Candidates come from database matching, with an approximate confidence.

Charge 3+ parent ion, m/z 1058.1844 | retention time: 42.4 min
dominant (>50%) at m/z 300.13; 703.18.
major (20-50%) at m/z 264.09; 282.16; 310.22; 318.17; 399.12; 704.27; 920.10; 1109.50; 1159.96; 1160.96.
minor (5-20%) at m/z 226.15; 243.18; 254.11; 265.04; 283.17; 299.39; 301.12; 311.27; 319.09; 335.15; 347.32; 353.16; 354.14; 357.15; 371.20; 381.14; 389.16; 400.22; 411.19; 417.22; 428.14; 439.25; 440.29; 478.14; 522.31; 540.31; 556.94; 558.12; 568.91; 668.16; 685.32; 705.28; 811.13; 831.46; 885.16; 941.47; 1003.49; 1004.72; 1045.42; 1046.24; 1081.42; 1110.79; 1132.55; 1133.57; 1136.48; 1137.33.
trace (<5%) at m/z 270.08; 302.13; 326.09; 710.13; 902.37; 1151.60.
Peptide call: ESTVPVLETGAGNC[Carbamidomethyl]HIFIDETAKPQMAEK
Match confidence: strong
Chemical formula: C136H218N36O47S2
Peaks accounted for:
mz,ion
300.13,b3-H2O+
318.17,b3+
347.32,y3+
389.16,a4+
399.12,b4-H2O+
400.22,b4-H2O+ 13C
417.22,b4+
478.14,y4+
685.32,y6-H2O+
703.18,y6+
704.27,y6+ 13C
811.13,y14++
831.46,y7+
902.37,y8+
1003.49,y9+
1109.50,y20++
1132.55,y10+
1159.96,y21++

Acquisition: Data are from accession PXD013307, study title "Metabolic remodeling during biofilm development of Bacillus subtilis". This one is from Bacillus subtilis subsp. subtilis NCIB 3610 = ATCC 6051 = DSM 10. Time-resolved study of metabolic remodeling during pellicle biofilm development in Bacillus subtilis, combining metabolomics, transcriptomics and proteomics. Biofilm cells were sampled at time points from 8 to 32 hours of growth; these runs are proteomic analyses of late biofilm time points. Sample conditions: strain: NCIB 3610; material: pellicle biofilm cells; time: 32 h. Proteolysis: trypsin. Fragmentation: HCD. Low-resolution MS/MS; allow 0.5 m/z on fragment masses.